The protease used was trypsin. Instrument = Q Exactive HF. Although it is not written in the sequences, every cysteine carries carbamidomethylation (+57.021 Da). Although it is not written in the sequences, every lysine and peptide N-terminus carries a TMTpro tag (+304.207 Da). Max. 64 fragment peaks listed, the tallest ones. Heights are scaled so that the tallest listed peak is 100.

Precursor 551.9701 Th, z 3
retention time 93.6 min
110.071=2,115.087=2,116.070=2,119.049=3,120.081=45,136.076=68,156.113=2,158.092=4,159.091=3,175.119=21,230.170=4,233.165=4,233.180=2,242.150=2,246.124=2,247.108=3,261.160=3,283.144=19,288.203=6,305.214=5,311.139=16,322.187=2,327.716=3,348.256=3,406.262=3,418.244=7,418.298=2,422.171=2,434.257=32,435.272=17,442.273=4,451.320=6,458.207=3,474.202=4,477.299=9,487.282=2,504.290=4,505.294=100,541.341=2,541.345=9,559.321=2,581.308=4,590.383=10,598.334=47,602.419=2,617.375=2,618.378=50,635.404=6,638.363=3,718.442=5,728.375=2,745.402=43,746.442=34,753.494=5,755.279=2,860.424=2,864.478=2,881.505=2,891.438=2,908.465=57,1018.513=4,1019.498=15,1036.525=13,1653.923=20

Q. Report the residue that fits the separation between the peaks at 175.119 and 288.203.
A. It works out to 113.084, which fits leucine or isoleucine (L/I) (residue mass 113.084).

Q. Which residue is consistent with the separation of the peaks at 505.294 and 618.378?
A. Measured gap 113.084 versus residue mass 113.084: a match to leucine or isoleucine (L/I).

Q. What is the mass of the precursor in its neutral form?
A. Taking the proton mass 1.00728 off the m/z and then multiplying by 3 gives 1652.888 Da.

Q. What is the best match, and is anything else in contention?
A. EALQYFYFLR - 99%

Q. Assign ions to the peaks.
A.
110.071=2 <none>,115.087=2 <none>,116.070=2 <none>,119.049=3 <none>,120.081=45 <imm(F)>,136.076=68 <imm(Y)>,156.113=2 <none>,158.092=4 <y1-NH3+>,159.091=3 <none>,175.119=21 <y1+>,230.170=4 <none>,233.165=4 <internal FL-CO>,233.180=2 <none>,242.150=2 <internal LQ>,246.124=2 <none>,247.108=3 <none>,261.160=3 <internal FL>,283.144=19 <internal YF-CO>,288.203=6 <y2+>,305.214=5 <cleaved tag>,311.139=16 <internal YF>,322.187=2 <none>,327.716=3 <none>,348.256=3 <none>,406.262=3 <a1+>,418.244=7 <y3-NH3+>,418.298=2 <none>,422.171=2 <none>,434.257=32 <b1+>,435.272=17 <y3+>,442.273=4 <none>,451.320=6 <none>,458.207=3 <internal FYF>,474.202=4 <internal YFY>,477.299=9 <a2+>,487.282=2 <b2-H2O+>,504.290=4 <none>,505.294=100 <b2+>,541.341=2 <none>,541.345=9 <none>,559.321=2 <none>,581.308=4 <y4-NH3+>,590.383=10 <a3+>,598.334=47 <y4+>,602.419=2 <none>,617.375=2 <none>,618.378=50 <b3+>,635.404=6 <none>,638.363=3 <none>,718.442=5 <a4+>,728.375=2 <y5-NH3+>,745.402=43 <y5+>,746.442=34 <b4+>,753.494=5 <none>,755.279=2 <none>,860.424=2 <none>,864.478=2 <none>,881.505=2 <none>,891.438=2 <y6-NH3+>,908.465=57 <y6+>,1018.513=4 <none>,1019.498=15 <y7-NH3+>,1036.525=13 <y7+>,1653.923=20 <none>

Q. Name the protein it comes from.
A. Nuclear pore complex protein Nup93 (Nup93, Q66HC5), residues 546 to 555.

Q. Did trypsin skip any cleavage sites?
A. The peptide contains none.

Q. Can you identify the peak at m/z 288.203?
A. m/z 288.203, ion y2+, the last 2 residues (LR), charge 1+.